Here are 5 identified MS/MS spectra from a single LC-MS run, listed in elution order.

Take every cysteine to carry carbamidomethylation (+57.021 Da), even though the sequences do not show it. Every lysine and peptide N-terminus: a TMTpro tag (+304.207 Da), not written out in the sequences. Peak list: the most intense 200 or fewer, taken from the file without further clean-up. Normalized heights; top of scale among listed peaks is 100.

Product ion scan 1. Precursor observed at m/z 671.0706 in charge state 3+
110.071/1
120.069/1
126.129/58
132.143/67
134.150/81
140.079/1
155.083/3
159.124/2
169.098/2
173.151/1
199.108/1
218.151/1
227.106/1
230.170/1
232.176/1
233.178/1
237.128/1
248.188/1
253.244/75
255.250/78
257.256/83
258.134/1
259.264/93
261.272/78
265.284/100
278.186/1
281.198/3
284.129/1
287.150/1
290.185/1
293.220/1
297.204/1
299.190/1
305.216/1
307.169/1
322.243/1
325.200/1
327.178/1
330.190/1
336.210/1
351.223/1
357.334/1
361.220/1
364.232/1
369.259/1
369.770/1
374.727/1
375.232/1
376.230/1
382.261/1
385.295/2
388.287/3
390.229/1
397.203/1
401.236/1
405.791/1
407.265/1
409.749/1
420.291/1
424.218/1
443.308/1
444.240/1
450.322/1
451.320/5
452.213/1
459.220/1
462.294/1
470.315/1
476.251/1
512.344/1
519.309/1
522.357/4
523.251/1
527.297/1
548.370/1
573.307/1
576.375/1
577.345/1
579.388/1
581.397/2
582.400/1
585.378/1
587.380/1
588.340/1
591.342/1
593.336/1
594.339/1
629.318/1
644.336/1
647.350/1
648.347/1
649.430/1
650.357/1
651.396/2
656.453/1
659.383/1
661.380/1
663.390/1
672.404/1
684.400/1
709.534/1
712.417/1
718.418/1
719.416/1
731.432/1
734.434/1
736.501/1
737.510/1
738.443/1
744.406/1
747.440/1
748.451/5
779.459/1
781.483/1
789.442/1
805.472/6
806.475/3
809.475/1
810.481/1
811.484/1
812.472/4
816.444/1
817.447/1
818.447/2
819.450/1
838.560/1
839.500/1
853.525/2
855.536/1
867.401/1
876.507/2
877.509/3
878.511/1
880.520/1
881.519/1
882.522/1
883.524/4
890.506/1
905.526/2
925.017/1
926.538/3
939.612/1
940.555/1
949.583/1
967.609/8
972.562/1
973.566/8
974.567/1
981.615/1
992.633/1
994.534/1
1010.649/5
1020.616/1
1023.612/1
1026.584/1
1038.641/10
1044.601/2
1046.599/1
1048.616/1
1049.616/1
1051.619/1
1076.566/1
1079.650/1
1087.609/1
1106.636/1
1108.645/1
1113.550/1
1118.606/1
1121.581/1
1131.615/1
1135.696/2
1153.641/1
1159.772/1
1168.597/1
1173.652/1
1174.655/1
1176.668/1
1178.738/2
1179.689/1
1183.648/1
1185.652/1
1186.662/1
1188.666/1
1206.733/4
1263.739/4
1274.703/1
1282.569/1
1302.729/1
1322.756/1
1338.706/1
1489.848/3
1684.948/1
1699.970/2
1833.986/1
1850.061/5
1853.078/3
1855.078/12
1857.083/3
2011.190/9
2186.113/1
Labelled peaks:
reporter ion: 126.129
reporter ion: 132.143
reporter ion: 134.150
whole tag: 305.216
b1(2+): 369.259
y4(2+): 374.727
y1: 451.320
y2: 522.357
y3: 651.396
y4-NH3: 731.432
b1: 737.510
y4: 748.451
y5: 805.472
y5 13C: 806.475
b2: 838.560
y6: 876.507
a3: 939.612
b3-H2O: 949.583
b3: 967.609
y7: 973.566
y7 13C: 974.567
a4: 1010.649
y8-H2O: 1026.584
b4: 1038.641
y8: 1044.601
b5: 1135.696
y9: 1173.652
y9 13C: 1174.655
a6: 1178.738
b6: 1206.733
b7: 1263.739
y10: 1274.703
b9: 1489.848
precursor: 2011.190
Sequence: KTEAPAGPEAK
ID confidence: 0.90
Cleavages seen: 10 of 10
Species: Cricetulus griseus
Order taken from the database: none

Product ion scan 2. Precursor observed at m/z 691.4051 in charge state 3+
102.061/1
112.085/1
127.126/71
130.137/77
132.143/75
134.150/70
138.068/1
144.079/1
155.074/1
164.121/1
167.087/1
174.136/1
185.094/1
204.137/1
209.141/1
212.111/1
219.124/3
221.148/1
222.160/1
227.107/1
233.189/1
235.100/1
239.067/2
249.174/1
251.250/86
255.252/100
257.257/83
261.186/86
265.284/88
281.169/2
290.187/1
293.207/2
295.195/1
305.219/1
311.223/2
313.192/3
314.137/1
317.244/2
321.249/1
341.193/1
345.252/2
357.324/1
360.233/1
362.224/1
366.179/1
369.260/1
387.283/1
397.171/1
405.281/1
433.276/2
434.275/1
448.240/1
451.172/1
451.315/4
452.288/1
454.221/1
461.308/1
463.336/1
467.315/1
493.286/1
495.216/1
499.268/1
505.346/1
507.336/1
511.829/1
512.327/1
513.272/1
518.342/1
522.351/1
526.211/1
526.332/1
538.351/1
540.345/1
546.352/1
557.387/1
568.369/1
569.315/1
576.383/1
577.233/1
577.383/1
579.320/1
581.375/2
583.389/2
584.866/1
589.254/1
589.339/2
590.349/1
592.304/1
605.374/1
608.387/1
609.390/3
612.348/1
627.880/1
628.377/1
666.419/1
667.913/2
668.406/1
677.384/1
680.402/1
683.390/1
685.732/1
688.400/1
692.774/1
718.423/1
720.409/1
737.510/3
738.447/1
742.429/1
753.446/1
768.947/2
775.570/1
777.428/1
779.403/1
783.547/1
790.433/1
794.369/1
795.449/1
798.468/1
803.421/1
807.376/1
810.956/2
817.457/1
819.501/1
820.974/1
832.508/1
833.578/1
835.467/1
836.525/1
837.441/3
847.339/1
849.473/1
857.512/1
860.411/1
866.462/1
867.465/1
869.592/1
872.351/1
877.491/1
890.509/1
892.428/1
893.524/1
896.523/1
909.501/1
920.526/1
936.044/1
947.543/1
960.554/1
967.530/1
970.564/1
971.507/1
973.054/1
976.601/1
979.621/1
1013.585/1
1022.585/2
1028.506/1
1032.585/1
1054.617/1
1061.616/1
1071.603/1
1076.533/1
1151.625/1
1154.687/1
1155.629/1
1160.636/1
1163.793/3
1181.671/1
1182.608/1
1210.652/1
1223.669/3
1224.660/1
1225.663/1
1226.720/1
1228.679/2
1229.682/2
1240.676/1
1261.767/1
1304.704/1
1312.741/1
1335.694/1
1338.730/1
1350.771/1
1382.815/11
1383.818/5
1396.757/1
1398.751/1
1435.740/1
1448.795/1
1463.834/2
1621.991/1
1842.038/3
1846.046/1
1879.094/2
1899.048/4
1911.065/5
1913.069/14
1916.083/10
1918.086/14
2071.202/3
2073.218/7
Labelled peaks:
reporter ion: 127.126
reporter ion: 130.137
reporter ion: 132.143
reporter ion: 134.150
b1(2+): 369.260
y1: 451.315
b3(2+): 461.308
y2: 538.351
y3: 609.390
b7(2+): 667.913
precursor-NH3(3+): 685.732
y4-H2O: 720.409
b1: 737.510
y4: 738.447
y5: 795.449
y6: 909.501
y7: 1022.585
y8: 1151.625
y10: 1335.694
b8: 1463.834
Sequence: KPSELNGEASK
ID confidence: 0.90
Cleavages seen: 9 of 10
Order taken from the database: P2-S3

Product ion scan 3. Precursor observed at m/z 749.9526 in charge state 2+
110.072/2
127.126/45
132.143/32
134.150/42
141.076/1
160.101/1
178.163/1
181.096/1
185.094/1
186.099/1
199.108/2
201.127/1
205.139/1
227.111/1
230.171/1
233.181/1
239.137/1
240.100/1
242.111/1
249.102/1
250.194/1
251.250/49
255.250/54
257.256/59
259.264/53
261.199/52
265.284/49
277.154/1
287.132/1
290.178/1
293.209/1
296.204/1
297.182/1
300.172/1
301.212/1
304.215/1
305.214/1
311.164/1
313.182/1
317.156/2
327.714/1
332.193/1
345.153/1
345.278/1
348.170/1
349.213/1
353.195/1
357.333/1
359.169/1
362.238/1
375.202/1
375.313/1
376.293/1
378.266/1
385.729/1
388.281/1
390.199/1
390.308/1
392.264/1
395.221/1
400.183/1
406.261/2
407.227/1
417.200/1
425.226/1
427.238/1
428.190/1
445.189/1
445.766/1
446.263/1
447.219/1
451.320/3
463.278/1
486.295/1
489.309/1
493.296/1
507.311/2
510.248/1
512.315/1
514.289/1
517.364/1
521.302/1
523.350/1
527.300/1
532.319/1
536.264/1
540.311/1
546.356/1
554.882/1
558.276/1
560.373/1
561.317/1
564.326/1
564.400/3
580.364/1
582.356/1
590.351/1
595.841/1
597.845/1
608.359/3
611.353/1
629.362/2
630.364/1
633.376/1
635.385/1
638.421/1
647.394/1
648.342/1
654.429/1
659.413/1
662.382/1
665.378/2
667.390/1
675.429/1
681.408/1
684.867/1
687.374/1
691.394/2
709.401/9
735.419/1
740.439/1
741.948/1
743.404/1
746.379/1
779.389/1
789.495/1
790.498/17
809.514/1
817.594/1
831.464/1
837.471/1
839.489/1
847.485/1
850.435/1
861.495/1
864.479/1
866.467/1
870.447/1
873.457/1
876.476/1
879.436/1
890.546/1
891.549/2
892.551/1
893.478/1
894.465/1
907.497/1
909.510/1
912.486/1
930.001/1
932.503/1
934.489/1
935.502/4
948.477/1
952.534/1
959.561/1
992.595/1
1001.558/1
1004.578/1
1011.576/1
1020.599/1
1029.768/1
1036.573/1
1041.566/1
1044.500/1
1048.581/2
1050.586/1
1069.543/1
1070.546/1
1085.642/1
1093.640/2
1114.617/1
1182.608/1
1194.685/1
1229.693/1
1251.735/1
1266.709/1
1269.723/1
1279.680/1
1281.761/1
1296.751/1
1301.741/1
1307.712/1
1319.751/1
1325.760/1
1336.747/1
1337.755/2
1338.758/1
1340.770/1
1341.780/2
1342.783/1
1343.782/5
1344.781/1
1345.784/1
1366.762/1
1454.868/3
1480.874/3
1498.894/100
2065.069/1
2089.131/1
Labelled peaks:
reporter ion: 127.126
reporter ion: 132.143
reporter ion: 134.150
whole tag: 305.214
a1: 378.266
b1: 406.261
y1: 451.320
b2: 507.311
y2: 564.400
a3: 580.364
b3-H2O: 590.351
b3: 608.359
y3-H2O: 675.429
a4: 681.408
b4-H2O: 691.394
b4: 709.401
y4: 790.498
y5: 891.549
y5 13C: 892.551
b6: 935.502
y6: 992.595
b7: 1048.581
y7: 1093.640
precursor: 1498.894
Sequence: TTTTPEIK
ID confidence: 0.90
Cleavages seen: 6 of 7
Order taken from the database: P5-E6

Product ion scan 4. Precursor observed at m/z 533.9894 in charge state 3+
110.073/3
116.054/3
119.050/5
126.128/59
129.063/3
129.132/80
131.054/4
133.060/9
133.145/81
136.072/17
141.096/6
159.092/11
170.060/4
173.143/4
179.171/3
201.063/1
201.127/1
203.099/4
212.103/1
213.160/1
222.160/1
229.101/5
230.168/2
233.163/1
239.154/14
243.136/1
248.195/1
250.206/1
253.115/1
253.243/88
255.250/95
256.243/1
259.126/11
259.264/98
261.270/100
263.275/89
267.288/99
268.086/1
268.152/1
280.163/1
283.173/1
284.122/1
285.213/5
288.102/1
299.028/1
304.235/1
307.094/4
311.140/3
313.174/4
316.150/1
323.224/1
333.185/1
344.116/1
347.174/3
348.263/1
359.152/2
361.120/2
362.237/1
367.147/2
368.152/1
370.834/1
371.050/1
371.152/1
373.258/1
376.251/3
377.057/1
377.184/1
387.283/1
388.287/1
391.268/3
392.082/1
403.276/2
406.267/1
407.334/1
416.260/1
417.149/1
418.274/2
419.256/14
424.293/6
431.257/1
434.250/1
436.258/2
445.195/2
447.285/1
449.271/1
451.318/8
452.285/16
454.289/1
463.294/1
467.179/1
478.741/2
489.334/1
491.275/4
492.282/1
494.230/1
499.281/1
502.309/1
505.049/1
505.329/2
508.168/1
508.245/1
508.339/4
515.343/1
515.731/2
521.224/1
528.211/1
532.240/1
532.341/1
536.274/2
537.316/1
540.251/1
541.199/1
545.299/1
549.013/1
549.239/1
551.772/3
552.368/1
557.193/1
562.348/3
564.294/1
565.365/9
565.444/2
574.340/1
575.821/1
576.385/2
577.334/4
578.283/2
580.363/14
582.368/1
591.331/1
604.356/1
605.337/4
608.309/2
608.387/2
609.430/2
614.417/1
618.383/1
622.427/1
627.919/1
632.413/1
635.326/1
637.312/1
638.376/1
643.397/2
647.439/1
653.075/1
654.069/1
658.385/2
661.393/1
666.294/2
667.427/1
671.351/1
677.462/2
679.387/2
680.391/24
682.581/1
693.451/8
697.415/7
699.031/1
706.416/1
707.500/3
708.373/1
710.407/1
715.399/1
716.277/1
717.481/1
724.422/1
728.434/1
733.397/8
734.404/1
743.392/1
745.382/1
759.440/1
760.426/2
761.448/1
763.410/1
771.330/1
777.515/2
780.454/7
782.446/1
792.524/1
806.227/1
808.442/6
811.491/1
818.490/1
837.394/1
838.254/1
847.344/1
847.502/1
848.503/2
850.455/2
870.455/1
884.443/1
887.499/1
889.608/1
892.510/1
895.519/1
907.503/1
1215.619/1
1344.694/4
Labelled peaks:
reporter ion: 126.128
reporter ion: 129.132
reporter ion: 133.145
a1: 424.293
y1: 451.318
b1: 452.285
y2-H2O: 562.348
b2: 565.365
y2: 580.363
b3: 680.391
y3: 693.451
a4: 780.454
y4: 792.524
b4: 808.442
b5: 907.503
Sequence: FIDQVIEK
ID confidence: 0.90
Cleavages seen: 7 of 7
Species: Cricetulus griseus
Order taken from the database: none

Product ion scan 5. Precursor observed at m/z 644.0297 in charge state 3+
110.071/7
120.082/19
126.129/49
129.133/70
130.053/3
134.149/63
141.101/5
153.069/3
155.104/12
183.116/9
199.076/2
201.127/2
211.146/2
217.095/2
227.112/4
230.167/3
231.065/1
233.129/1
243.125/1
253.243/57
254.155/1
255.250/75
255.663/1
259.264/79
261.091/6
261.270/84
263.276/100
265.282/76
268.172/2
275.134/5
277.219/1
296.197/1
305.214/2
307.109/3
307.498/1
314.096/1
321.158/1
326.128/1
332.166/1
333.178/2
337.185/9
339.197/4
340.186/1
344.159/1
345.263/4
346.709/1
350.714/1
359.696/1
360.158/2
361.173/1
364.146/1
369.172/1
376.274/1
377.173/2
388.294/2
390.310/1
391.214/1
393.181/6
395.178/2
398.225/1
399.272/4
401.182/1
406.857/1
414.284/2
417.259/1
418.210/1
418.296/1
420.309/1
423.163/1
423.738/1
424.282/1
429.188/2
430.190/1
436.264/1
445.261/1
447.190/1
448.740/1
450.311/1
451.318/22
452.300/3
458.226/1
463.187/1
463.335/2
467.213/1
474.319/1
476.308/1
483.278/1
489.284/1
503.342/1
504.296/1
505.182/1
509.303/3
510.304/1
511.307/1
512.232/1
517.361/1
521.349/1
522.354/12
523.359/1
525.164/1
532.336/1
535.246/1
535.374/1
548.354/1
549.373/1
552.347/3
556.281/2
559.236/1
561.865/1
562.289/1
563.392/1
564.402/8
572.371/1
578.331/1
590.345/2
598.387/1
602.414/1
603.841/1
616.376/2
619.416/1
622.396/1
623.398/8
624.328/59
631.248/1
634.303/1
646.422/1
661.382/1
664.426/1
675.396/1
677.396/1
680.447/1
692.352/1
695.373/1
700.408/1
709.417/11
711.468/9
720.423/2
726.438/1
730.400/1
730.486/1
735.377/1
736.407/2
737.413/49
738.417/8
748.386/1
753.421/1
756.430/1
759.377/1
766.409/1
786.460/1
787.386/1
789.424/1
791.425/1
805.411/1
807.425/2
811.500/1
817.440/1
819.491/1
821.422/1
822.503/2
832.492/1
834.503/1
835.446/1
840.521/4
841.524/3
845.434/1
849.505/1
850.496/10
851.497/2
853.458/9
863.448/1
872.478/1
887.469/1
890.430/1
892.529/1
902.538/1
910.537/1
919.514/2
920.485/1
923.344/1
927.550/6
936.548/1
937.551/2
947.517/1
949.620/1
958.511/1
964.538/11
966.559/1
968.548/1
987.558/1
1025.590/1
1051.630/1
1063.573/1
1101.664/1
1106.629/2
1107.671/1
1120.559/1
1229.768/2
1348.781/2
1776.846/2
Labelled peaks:
Imm-F: 120.082
reporter ion: 126.129
reporter ion: 129.133
reporter ion: 134.149
whole tag: 305.214
a1: 424.282
y1: 451.318
b2: 509.303
b2 13C: 510.304
b2 13C2: 511.307
y2: 522.354
y2 13C: 523.359
y3: 623.398
b3: 624.328
a4: 709.417
y4-H2O: 720.423
b4: 737.413
b4 13C: 738.417
a5: 822.503
b5-H2O: 832.492
y5-H2O: 835.446
b5: 850.496
b5 13C: 851.497
y5: 853.458
a6: 936.548
b6-NH3: 947.517
b6: 964.538
Sequence: FGDLLNIDDTAK
ID confidence: 0.99
Cleavages seen: 9 of 11
Order taken from the database: F1-G2

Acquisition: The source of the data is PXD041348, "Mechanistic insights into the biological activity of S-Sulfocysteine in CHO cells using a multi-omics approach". Species sampled: Cricetulus griseus. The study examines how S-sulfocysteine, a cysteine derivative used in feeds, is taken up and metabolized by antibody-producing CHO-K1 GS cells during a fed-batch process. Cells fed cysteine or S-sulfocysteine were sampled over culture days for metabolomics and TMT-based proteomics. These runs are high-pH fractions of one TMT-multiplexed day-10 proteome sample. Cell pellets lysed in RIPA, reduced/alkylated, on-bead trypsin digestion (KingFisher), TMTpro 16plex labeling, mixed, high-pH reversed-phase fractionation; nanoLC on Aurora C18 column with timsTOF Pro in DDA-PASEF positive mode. Sample conditions: run type: fraction series; strain: CHO-K1 GS; material: cells; extract: tryptic peptides, high pH reversed-phase fraction; fraction: fraction 3. The protease used was trypsin. Instrument for these spectra: timsTOF Pro.